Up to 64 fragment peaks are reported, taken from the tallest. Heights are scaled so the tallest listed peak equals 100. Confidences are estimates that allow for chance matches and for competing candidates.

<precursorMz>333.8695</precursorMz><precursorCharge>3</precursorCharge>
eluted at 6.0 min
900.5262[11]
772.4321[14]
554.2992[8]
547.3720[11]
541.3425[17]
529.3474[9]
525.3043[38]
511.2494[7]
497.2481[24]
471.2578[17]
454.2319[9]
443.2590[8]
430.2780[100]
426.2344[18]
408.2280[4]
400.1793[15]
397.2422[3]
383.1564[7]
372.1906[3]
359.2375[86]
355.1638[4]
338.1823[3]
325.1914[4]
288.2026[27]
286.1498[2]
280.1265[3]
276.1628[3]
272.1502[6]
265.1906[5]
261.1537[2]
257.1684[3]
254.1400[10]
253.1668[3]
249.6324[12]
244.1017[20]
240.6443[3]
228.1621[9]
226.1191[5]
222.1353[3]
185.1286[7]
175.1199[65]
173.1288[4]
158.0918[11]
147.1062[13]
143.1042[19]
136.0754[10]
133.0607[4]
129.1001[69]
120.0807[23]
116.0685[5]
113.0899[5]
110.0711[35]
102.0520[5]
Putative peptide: VKDQVAALR
Estimated confidence: 0.99
Modifications: none | Molecular formula: C43H78N14O13 | Calculated monoisotopic mass: 998.5873 Da | Precursor mass error: -0.6 ppm | Share of listed intensity explained: 46% | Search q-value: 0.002 | Residues whose order the peaks leave open: D3-Q4
Peak assignments: y1 175.1199, y2 288.2026, y3 359.2375, y4 430.2780, y5 529.3474, y7 772.4321, y8 900.5262, b4 471.2578, y1-NH3 158.0918, b3-H2O 325.1914, b4-NH3 454.2319, a4 443.2590, internal-AL 185.1286, internal-KDQ 372.1906

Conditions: enzyme=trypsin.